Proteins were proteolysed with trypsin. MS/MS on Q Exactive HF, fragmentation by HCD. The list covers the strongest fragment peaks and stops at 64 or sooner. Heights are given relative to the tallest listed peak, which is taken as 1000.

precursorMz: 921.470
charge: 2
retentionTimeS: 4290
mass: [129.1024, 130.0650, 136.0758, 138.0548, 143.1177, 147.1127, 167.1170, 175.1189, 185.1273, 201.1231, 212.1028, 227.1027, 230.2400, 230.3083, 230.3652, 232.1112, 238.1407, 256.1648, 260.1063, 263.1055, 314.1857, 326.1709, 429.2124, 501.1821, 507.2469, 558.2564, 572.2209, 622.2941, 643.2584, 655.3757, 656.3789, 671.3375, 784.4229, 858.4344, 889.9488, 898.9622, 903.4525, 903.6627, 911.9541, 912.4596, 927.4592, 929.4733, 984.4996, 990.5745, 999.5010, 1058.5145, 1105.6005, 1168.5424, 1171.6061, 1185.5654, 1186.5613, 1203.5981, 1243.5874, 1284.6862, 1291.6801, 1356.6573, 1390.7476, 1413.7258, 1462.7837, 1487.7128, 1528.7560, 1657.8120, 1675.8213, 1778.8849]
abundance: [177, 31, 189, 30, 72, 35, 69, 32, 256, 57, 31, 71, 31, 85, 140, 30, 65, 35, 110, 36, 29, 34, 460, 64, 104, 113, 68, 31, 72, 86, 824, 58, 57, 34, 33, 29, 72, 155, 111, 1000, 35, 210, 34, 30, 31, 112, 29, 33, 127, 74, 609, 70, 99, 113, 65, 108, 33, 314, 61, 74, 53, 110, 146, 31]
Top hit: R(+10)FDEILEASDGIMVAR(+10)
ID confidence: very strong
Molecular formula: C66[13C]12H128N14[15N]8O26S
Matched intensity: 67%
Bond coverage: 14 of 15
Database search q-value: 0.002
Residues whose order the peaks leave open: S9-D10
Labelled peaks:
167.12 → y1-H2O+
185.13 → y1+
256.16 → y2+
314.19 → b2+
429.21 → b3+
558.26 → b4+
622.29 → b11++
656.38 → y6+
671.34 → b5+
784.42 → b6+
858.43 → y8+
912.46 → prec-H2O++
929.47 → y9+
984.50 → b8+
1058.51 → y10+
1168.54 → b10-H2O+
1171.61 → y11+
1186.56 → b10+
1243.59 → b11+
1284.69 → y12+
1356.66 → b12+
1413.73 → y13+
1487.71 → b13+
1528.76 → y14+
1657.81 → b15+
1675.82 → y15+